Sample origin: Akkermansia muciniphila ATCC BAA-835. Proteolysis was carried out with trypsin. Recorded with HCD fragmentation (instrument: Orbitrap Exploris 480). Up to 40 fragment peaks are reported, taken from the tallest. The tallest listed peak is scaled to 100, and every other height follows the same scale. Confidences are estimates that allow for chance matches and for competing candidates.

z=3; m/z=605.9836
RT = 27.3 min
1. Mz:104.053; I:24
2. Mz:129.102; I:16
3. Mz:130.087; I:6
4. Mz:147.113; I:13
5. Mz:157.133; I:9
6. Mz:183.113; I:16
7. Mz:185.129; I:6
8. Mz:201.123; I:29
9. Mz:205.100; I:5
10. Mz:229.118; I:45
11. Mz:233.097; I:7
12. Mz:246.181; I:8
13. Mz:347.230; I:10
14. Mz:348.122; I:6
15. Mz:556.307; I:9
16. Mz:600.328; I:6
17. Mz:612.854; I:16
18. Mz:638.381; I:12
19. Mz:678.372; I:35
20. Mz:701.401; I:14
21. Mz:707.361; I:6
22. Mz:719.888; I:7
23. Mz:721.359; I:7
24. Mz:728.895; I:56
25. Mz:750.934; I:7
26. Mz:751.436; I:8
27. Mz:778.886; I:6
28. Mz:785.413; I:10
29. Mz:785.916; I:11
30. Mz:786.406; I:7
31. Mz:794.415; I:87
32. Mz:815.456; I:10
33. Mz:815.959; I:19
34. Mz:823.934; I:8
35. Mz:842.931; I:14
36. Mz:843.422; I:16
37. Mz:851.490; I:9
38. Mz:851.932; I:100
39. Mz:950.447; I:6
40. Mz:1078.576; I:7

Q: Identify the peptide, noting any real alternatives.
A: {"LDMTMLTRTDKYTVK": "99%"}

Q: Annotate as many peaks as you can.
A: 147.113 is y1, 246.181 is y2, 347.230 is y3, 638.381 is y5, 556.307 is y9(2+), 612.854 is y10(2+), 678.372 is y11(2+), 728.895 is y12(2+), 794.415 is y13(2+), 851.932 is y14(2+), 229.118 is b2, 129.102 is y1-18, 130.087 is y1-17, 719.888 is y12-18(2+), 785.413 is y13-18(2+), 842.931 is y14-18(2+), 843.422 is y14-17(2+), 201.123 is a2, 205.100 is int(MT-28), 233.097 is int(MT), 348.122 is int(DMT), 104.053 is imm M, 785.916 is y13-18(2+) isotope

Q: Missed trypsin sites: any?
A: The enzyme failed to cut after R8 and K11, giving a count of 2.

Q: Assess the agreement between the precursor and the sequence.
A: Using the theoretical m/z of 605.9830, one obtains an error of +1.1 ppm.

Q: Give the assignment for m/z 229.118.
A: That's b2 at m/z 229.118, in other words the first 2 residues (LD), charge 1+.